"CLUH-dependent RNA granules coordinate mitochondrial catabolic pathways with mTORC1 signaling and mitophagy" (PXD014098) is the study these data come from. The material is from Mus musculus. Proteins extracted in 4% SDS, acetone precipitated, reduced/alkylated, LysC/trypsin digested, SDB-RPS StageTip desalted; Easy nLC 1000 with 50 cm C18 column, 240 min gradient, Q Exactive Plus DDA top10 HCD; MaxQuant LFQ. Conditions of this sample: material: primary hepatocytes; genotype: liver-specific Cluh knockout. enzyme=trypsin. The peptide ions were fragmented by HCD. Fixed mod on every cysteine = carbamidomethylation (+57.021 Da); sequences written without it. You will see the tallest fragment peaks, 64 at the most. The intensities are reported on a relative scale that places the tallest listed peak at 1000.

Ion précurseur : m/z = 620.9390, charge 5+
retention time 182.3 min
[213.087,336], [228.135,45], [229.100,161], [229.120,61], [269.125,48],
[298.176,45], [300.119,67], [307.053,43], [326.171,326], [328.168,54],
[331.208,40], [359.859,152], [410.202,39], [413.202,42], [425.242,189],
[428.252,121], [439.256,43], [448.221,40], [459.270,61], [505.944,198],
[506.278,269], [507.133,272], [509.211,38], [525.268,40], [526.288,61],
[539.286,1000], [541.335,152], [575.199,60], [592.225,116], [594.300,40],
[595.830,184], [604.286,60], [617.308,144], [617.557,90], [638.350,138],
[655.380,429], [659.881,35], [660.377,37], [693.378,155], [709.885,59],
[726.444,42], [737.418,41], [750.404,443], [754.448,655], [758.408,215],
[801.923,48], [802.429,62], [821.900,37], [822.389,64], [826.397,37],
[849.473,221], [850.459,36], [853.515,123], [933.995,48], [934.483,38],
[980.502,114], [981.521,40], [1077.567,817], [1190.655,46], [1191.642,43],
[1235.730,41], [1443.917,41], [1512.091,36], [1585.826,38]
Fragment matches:
331.208 y(3) +GVR
459.270 y(4) +Q
693.378 y(6) +PH
750.404 y(7) +G
849.473 y(8) +V
425.242 y(8)(2+)
980.502 y(9) +M
1077.567 y(10) +P
539.286 y(10)(2+)
359.859 y(10)(3+)
1190.655 y(11) +L
595.830 y(11)(2+)
709.885 y(13)(2+) +DI
758.408 y(14)(2+) +P
505.944 y(14)(3+)
801.923 y(15)(2+) +S
933.995 y(17)(2+) +TY
428.252 b(4)
541.335 b(5) +I
655.380 b(6) +N
754.448 b(7) +V
853.515 b(8) +V
1585.826 y(15)-NH3
981.521 y(18)-H2O(2+)
638.350 b(6)-NH3
737.418 b(7)-NH3
659.881 b(13)-NH3(2+)
213.087 internal PD
228.135 internal IN
229.100 internal PM
229.120 internal DI
269.125 internal NGP
300.119 internal SPD
326.171 internal PDI
328.168 internal PMV
413.202 internal SPDI
439.256 internal PDIL
506.278 y(14)(3+) isotope
660.377 b(13)-NH3(2+) isotope
802.429 y(15)(2+) isotope
Proposed sequence: KADIINVVNGPITYSPDILPMVGPHQGVR (0.99)
Chemical formula: C139H226N38O40S; Theoretical neutral mass: 3099.6539 Da; Share of listed intensity explained: 83%; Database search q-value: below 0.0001; Taxon: Mus musculus; Precursor neutral mass: 3099.659 Da; Order not shown by the fragments: K1-I4, N9-I12, T13-Y14, D17-I18, P24-H25, G27-R29